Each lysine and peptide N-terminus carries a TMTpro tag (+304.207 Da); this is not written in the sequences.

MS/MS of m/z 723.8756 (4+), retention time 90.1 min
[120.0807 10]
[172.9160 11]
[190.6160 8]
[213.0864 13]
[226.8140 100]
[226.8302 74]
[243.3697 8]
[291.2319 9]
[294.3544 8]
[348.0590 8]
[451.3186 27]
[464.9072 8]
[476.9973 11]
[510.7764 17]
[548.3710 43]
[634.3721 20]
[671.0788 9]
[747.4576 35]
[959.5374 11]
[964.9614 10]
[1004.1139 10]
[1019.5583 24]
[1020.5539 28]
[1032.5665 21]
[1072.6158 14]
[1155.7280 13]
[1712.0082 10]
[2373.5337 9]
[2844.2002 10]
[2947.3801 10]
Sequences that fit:
* TVELPDLFIGEMDYDSNTPK (confidence 90%)
Mods: only the fixed ones
Precursor error: -0.9 ppm
Bond coverage: 6 of 19
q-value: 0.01
Neutral mass: 2891.473 Da
Residues the ladder does not order: T1-E3, P5-D6, F8-T18
Interpreted peaks: F immonium (120.0807) | y1 (451.3186) | y2 (548.3710) | b3 (634.3721) | b4 (747.4576) | b6 (959.5374) | b7 (1072.6158)

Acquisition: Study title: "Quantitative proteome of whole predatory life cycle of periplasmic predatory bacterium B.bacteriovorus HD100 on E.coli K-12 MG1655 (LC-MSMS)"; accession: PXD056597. Taxon: Bdellovibrio bacteriovorus HD100. Experimental condition: strain: HD100 and K-12 MG1655; material: cell pellet; genotype: wild type; medium: Ca/HEPES buffer. Proteolysis: trypsin. Instrument | Orbitrap Fusion Lumos.